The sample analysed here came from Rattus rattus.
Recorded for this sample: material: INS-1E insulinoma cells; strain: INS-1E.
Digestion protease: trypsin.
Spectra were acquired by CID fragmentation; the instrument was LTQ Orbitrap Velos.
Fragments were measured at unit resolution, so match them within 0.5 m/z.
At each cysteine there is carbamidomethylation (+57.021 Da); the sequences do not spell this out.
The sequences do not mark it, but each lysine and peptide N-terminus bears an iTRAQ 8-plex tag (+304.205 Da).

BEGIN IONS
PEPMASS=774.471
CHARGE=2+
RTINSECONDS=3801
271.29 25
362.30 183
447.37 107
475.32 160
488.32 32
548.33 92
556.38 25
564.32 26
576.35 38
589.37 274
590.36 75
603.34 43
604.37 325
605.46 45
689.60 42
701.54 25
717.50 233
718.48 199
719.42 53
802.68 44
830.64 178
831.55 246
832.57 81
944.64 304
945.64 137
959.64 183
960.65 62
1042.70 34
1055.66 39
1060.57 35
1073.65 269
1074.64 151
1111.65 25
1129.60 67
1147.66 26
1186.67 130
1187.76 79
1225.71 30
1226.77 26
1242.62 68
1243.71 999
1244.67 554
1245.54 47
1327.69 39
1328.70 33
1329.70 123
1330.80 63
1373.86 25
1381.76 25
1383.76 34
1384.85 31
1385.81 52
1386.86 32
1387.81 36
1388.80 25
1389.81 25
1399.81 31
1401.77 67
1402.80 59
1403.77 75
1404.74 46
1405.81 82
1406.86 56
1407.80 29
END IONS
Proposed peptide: GLELLETSLLR
Probability correct: 99%
Calculated mass: 1546.9237 Da
From protein: FKBP-associated protein, isoform CRA_a (Glmn, A6KPI8)
Peaks accounted for:
ion	m/z
y2-NH3	271.29
b1	362.30
a2	447.37
b2	475.32
y4	488.32
a3	576.35
y5	589.37
y5 M+1	590.36
b3	604.37
b3 M+1	605.46
a4	689.60
b4	717.50
y6	718.48
y6 M+1	719.42
a5	802.68
b5	830.64
y7	831.55
y7 M+1	832.57
y8	944.64
y8 M+1	945.64
b6	959.64
b6 M+1	960.65
b7-H2O	1042.70
y9-H2O	1055.66
b7	1060.57
y9	1073.65
y9 M+1	1074.64
b8-H2O	1129.60
b8	1147.66
y10	1186.67
y10 M+1	1187.76
b10	1373.86